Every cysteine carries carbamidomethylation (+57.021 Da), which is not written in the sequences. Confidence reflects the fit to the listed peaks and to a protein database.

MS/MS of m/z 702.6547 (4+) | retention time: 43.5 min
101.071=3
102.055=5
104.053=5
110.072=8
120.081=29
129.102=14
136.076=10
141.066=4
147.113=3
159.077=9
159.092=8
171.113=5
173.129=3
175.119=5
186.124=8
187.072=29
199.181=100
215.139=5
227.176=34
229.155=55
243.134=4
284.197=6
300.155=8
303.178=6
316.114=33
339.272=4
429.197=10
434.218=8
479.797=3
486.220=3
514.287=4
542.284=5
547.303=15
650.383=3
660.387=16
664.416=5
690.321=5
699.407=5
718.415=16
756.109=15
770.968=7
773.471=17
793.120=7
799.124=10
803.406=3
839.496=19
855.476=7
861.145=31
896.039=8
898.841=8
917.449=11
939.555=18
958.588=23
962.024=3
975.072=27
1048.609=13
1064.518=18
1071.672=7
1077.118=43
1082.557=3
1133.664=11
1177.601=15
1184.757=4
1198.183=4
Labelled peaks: 175.119 is y1 +R; 303.178 is y3 +GA; 434.218 is y4 +M; 547.303 is y5 +L; 660.387 is y6 +L; 773.471 is y7 +L; 958.588 is y9 +GK; 479.797 is y9 2+; 1071.672 is y10 +L; 1184.757 is y11 +L; 770.968 is y14 2+ +DLQ; 839.496 is y15 2+ +H; 896.039 is y16 2+ +L; 939.555 is y17 2+ +S; 975.072 is y18 2+ +A; 650.383 is y18 3+; 1048.609 is y19 2+ +F; 699.407 is y19 3+; 1077.118 is y20 2+ +G; 718.415 is y20 3+; 1133.664 is y21 2+ +L; 756.109 is y21 3+; 1198.183 is y22 2+ +E; 799.124 is y22 3+; 861.145 is y24 3+ +GE; 898.841 is y25 3+ +L; 227.176 is b2 +IL; 284.197 is b3 +G; 542.284 is b5 +EE; 199.181 is a2; 514.287 is a5; 141.066 is internal AS-H2O; 159.077 is internal AS; 171.113 is internal LG; 186.124 is internal GK; 187.072 is internal GE; 215.139 is internal EL-CO; 243.134 is internal EL; 300.155 is internal LGE; 316.114 is internal GEE; 429.197 is internal LGEE; 101.071 is imm(Q); 102.055 is imm(E); 104.053 is imm(M); 110.072 is imm(H); 120.081 is imm(F)
Sequence: ILGEELGFASLHDLQLLGKLLLMGAR
Confidence: secure
Elemental formula: C128H215N33O35S | Mass error: +4.2 ppm | Share of listed intensity explained: 79% | Bond coverage: 21 of 25 | Stretches of unproven order: D13-Q15, G18-K19, G24-A25

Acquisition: The specimen is from Homo sapiens. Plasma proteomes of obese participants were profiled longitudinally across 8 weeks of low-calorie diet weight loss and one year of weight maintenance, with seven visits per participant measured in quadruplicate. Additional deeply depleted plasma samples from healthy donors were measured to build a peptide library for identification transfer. The sample: material: blood plasma. Digestion was done with trypsin. Method used for fragmentation: HCD.